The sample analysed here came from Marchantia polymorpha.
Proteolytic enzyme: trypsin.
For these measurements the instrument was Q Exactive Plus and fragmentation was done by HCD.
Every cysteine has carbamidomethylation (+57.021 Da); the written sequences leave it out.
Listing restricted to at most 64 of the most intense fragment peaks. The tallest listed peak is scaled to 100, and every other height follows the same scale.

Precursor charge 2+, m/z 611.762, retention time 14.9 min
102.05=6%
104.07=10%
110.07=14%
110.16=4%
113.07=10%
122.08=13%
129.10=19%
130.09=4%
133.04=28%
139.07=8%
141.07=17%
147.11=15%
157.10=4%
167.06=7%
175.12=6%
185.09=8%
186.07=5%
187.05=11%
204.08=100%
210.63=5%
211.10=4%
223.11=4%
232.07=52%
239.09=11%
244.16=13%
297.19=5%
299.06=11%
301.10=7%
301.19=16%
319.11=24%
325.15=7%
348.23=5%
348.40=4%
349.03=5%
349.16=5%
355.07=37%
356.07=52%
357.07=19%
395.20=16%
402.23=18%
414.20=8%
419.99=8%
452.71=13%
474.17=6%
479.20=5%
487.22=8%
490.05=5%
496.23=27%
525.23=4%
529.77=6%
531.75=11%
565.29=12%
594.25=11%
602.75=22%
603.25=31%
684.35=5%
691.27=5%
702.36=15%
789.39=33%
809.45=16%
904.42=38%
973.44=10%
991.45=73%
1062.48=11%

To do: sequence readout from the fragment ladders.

Neutral precursor mass: 1221.509 Da, from m/z 611.762 at charge 2+.

The y series goes from the C-terminus, and its starting value is water plus a proton (19.018):
y1 147.11: +128.09 = K
y2 244.16: +97.05 = P
y3 301.19: +57.03 = G
y4 402.23: +101.04 = T
y5 565.29: +163.06 = Y
y6 702.36: +137.07 = H
y7 789.39: +87.03 = S
y8 904.42: +115.03 = a gap consistent with D
y9 991.45: +87.03 = S
y10 1062.48: +71.03 = A
Final y -> MH+: 160.04 = C(+57.02)

b series, N-terminal residue first, counted from a proton (1.007):
b2 232.07: +231.06 = a gap consistent with A + C(+57.02)
b3 319.11: +87.04 = S

Together the steps give CAS[115.03]SHYTGPK, with each open stretch written as its mass.

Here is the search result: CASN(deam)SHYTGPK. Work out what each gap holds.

Gap 115.03 -> N(deam) (115.027)
Its calculated mass is 1221.508 Da, and the precursor gives 1221.509.

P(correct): 99%
Peaks accounted for: 110.07 (Imm-H); 129.10 (y1-H2O); 130.09 (y1-NH3); 133.04 (a1); 147.11 (y1); 204.08 (a2); 232.07 (b2); 244.16 (y2); 301.10 (b3-H2O); 301.19 (y3); 319.11 (b3); 395.20 (y7 2+); 402.23 (y4); 452.71 (y8 2+); 487.22 (y9-H2O 2+); 496.23 (y9 2+); 531.75 (y10 2+); 565.29 (y5); 602.75 (prec-H2O 2+); 603.25 (prec-NH3 2+); 684.35 (y6-H2O); 702.36 (y6); 789.39 (y7); 904.42 (y8); 973.44 (y9-H2O); 991.45 (y9); 1062.48 (y10)